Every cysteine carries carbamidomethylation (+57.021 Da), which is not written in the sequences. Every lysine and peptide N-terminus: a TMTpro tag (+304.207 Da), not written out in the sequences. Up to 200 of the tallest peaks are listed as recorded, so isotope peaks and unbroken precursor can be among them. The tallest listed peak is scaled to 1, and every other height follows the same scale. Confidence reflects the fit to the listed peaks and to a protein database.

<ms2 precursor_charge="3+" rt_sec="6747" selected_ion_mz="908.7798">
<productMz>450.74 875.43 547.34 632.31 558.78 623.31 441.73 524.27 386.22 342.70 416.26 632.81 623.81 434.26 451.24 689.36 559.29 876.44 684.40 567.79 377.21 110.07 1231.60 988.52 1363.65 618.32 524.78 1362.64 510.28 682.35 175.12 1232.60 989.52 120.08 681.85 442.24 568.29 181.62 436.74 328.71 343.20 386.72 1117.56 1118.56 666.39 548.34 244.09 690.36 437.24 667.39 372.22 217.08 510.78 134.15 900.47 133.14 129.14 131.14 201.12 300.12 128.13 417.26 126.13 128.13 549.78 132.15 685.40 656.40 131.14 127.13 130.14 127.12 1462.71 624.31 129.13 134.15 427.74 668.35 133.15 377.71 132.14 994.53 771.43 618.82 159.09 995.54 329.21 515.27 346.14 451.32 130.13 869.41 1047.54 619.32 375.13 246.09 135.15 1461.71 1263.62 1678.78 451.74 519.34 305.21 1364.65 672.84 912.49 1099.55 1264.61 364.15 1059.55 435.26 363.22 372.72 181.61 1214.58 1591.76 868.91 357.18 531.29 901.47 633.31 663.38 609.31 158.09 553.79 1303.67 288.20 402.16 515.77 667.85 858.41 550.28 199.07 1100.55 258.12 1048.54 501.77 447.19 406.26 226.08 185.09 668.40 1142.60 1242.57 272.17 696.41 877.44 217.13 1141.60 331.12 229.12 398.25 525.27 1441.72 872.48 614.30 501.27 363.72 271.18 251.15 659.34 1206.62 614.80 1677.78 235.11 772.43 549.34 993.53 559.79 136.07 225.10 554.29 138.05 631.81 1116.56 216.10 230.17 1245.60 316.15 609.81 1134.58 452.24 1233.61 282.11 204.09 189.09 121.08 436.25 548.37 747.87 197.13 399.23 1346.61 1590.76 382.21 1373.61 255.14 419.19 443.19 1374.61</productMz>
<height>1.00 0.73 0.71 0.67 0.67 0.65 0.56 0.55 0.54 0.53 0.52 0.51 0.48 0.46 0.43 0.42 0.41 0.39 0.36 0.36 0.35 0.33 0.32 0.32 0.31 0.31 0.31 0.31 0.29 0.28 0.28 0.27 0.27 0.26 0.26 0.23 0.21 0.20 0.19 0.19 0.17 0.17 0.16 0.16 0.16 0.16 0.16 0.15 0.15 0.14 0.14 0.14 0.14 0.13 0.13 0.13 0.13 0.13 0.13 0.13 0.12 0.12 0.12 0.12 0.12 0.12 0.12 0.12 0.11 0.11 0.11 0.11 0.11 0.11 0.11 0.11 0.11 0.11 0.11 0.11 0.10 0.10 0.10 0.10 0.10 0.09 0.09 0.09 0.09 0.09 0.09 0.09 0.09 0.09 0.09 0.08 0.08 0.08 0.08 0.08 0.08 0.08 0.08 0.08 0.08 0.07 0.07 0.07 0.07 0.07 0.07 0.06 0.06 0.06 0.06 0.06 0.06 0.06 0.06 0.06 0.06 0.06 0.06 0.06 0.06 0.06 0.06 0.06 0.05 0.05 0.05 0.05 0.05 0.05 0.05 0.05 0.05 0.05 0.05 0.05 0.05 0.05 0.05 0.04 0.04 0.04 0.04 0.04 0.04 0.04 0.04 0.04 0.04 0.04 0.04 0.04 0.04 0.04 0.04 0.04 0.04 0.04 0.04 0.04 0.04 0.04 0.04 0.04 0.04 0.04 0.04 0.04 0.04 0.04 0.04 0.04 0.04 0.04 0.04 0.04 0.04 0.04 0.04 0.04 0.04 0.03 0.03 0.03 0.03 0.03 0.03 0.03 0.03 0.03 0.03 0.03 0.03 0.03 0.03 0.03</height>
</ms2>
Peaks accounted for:
175.12: y(1) +R
288.20: y(2) +I
416.26: y(3) +Q
531.29: y(4) +D
618.32: y(5) +S
689.36: y(6) +A
875.43: y(7) +W
988.52: y(8) +I
1117.56: y(9) +E
1231.60: y(10) +N
1362.64: y(11) +M
1461.71: y(12) +V
1590.76: y(13) +E
1677.78: y(14) +S
434.26: b(1) +E
547.34: b(2) +L
684.40: b(3) +H
342.70: b(3)²⁺
771.43: b(4) +S
386.22: b(4)²⁺
900.47: b(5) +E
450.74: b(5)²⁺
1047.54: b(6) +F
524.27: b(6)²⁺
1134.58: b(7) +S
567.79: b(7)²⁺
1263.62: b(8) +E
632.31: b(8)²⁺
681.85: b(9)²⁺ +V
868.91: b(12)²⁺ +MNE
158.09: y(1)-NH3
271.18: y(2)-NH3
398.25: y(3)-H2O
399.23: y(3)-NH3
858.41: y(7)-NH3
1099.55: y(9)-H2O
1214.58: y(10)-NH3
666.39: b(3)-H2O
377.21: b(4)-H2O²⁺
441.73: b(5)-H2O²⁺
515.27: b(6)-H2O²⁺
1116.56: b(7)-H2O
558.78: b(7)-H2O²⁺
1245.60: b(8)-H2O
623.31: b(8)-H2O²⁺
672.84: b(9)-H2O²⁺
406.26: a(1)
519.34: a(2)
656.40: a(3)
872.48: a(5)
189.09: int. SE-CO
199.07: int. SE-H2O
201.12: int. EV-CO
216.10: int. NE-CO
217.08: int. SE
225.10: int. HS
226.08: int. NE-H2O
229.12: int. EV
235.11: int. FS
244.09: int. NE
246.09: int. MN
251.15: int. LH
258.12: int. WA
316.15: int. SEV
331.12: int. SDQ
346.14: int. SEF-H2O
357.18: int. NEI
364.15: int. SEF
375.13: int. MNE
402.16: int. ASDQ
447.19: int. SEVM
110.07: imm. H
120.08: imm. F
159.09: imm. W
305.21: intact tag
126.13: reporter ion
127.12: reporter ion
127.13: reporter ion
128.13: reporter ion
128.13: reporter ion
129.13: reporter ion
129.14: reporter ion
130.13: reporter ion
130.14: reporter ion
131.14: reporter ion
131.14: reporter ion
132.14: reporter ion
132.15: reporter ion
133.14: reporter ion
133.15: reporter ion
134.15: reporter ion
134.15: reporter ion
135.15: reporter ion
121.08: imm. F 13C
343.20: b(3)²⁺ 13C
377.71: b(4)-H2O²⁺ 13C
386.72: b(4)²⁺ 13C
417.26: y(3) 13C
435.26: b(1) 13C
442.24: b(5)-H2O²⁺ 13C
451.24: b(5)²⁺ 13C
451.74: b(5)²⁺ 13C2
515.77: b(6)-H2O²⁺ 13C
524.78: b(6)²⁺ 13C
525.27: b(6)²⁺ 13C2
548.34: b(2) 13C
559.29: b(7)-H2O²⁺ 13C
559.79: b(7)-H2O²⁺ 13C2
568.29: b(7)²⁺ 13C
619.32: y(5) 13C
623.81: b(8)-H2O²⁺ 13C
624.31: b(8)-H2O²⁺ 13C2
632.81: b(8)²⁺ 13C
633.31: b(8)²⁺ 13C2
682.35: b(9)²⁺ 13C
685.40: b(3) 13C
690.36: y(6) 13C
772.43: b(4) 13C
869.41: b(12)²⁺ 13C
876.44: y(7) 13C
877.44: y(7) 13C2
901.47: b(5) 13C
989.52: y(8) 13C
1048.54: b(6) 13C
1100.55: y(9)-H2O 13C
1118.56: y(9) 13C
1232.60: y(10) 13C
1233.61: y(10) 13C2
1264.61: b(8) 13C
1363.65: y(11) 13C
1364.65: y(11) 13C2
1462.71: y(12) 13C
1591.76: y(13) 13C
Call: ELHSEFSEVMNEIWASDQIR
Chance of being right: 99%
Share of listed intensity explained: 84%; Cleavages seen: 19 of 19; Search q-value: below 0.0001; Protein match: Trifunctional enzyme subunit alpha, mitochondrial (HADHA, P40939); Protein positions: 67-86; Organism: Homo sapiens; Measured neutral mass: 2723.318 Da; Stretches of unproven order: none

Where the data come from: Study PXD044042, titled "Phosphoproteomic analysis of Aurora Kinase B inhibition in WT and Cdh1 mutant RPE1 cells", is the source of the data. The origin of the sample is Homo sapiens. The study asks how inhibition of Aurora kinase B with barasertib changes protein phosphorylation in wild-type and Cdh1 mutant RPE1 cells. Conditions were multiplexed with TMT16 labelling, and phosphopeptides were enriched and analysed; both runs hold the pooled labelled mix. Conditions of this sample: strain: RPE1; material: cells; tmt mix: wild type and Cdh1 mutant, barasertib and untreated. The sample was digested using trypsin. The spectra come from Orbitrap Eclipse, and fragmentation was by HCD.